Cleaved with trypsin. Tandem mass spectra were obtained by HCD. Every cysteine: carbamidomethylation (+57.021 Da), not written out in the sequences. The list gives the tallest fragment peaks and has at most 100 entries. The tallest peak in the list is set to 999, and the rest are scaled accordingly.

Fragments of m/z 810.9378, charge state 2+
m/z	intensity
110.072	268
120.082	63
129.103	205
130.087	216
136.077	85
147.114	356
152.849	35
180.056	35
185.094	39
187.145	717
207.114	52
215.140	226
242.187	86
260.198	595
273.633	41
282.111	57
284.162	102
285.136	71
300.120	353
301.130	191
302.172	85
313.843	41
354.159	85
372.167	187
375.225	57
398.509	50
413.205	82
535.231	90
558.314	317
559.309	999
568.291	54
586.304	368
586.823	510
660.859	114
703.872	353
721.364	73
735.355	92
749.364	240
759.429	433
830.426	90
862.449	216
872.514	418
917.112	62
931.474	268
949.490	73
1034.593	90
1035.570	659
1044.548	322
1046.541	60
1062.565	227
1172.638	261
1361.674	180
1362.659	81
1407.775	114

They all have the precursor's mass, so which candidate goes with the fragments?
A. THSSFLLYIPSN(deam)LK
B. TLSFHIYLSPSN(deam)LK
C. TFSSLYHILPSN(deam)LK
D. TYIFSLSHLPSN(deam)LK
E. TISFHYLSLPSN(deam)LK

E; TISFHYLSLPSN(deam)LK.

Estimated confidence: 99%
Assigned peaks:
147.114,y1
260.198,y2
375.225,y3
559.309,y5
759.429,y7
872.514,y8
1035.570,y9
1172.638,y10
586.823,y10^2
703.872,y12^2
215.140,b2
302.172,b3
586.304,b5
749.364,b6
862.449,b7
949.490,b8
1062.565,b9
1361.674,b12
129.103,y1-18
130.087,y1-17
242.187,y2-18
284.162,b3-18
568.291,b5-18
931.474,b8-18
1044.548,b9-18
187.145,a2
721.364,a6
185.094,internal-PS
282.111,internal-PSN(deam)-18
285.136,internal-FH
300.120,internal-PSN(deam)
301.130,internal-HY
354.159,internal-SFH-18
372.167,internal-SFH
413.205,internal-LPSN(deam)
535.231,internal-SFHY
110.072,immonium H
120.082,immonium F
136.077,immonium Y